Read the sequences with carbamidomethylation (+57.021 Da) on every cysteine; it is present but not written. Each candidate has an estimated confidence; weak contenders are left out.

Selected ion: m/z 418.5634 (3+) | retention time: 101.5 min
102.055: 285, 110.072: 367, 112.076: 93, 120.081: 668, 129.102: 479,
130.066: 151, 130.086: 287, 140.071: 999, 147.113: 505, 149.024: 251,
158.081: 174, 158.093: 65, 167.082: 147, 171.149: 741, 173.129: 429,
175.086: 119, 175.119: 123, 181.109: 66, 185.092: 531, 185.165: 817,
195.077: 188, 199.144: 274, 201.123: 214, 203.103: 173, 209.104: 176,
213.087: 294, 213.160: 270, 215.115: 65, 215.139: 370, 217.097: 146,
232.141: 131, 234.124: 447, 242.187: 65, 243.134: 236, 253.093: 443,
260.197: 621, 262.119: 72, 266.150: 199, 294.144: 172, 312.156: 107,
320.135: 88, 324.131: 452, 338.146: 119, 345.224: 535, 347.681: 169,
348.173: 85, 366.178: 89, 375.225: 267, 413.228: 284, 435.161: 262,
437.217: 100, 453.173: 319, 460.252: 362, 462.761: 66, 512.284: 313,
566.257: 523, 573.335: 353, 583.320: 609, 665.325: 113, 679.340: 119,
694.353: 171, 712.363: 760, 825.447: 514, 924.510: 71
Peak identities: a1 = 102.06, imm H = 110.07, y1-18 = 129.10, y1-17 = 130.09, y1 = 147.11, a2 = 203.10, b2-18 = 213.09, y2-18 = 242.19, y2 = 260.20, b3-18 = 312.16, internal EAH-18 = 320.14, internal AHD = 324.13, internal EAH = 338.15, y6-18^2 = 347.68, y6-17^2 = 348.17, internal HDL = 366.18, y3 = 375.23, y7^2 = 413.23, internal AHDL = 437.22, internal EAHD = 453.17, y8^2 = 462.76, y4 = 512.28, y5 = 583.32, y6-18 = 694.35, y6 = 712.36, y7 = 825.45, y8 = 924.51
Possible peptides:
- ETVVLEAHDLK: firm
PTMs: none; Formula: C55H92N14O19; Calculated mass: 1252.6663 Da; Intensity explained: 41%; Protein: Complement C3 (C3, A0A8C0NYP3); Precursor neutral mass: 1252.668 Da

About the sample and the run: The analysed material came from Canis lupus familiaris. Experimental condition: material: serum; extract: SCX elution 100 mM NH4HCO3. Protease used: trypsin. Instrument | Q Exactive.